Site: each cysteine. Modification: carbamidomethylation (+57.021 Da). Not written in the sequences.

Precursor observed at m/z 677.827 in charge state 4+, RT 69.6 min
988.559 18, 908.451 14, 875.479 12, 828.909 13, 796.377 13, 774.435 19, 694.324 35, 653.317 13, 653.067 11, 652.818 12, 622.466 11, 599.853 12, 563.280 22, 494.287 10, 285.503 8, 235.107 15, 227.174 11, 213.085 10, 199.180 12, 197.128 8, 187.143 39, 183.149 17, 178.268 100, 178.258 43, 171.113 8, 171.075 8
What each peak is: y5 = 563.280, y6 = 694.324, y8 = 908.451, a2 = 171.113
Best candidate: TPELDLDQFHDKTPYTIMFGPDK [0.60]; or other [0.40]

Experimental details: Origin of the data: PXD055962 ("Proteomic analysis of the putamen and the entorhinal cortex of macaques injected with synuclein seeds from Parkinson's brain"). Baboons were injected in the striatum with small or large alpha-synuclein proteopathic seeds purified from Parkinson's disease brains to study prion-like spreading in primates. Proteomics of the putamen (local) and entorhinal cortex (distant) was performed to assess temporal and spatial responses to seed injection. Conditions of this sample: organism: Papio (baboon). Protease used: trypsin. Spectra were recorded on Orbitrap Fusion Lumos using HCD fragmentation.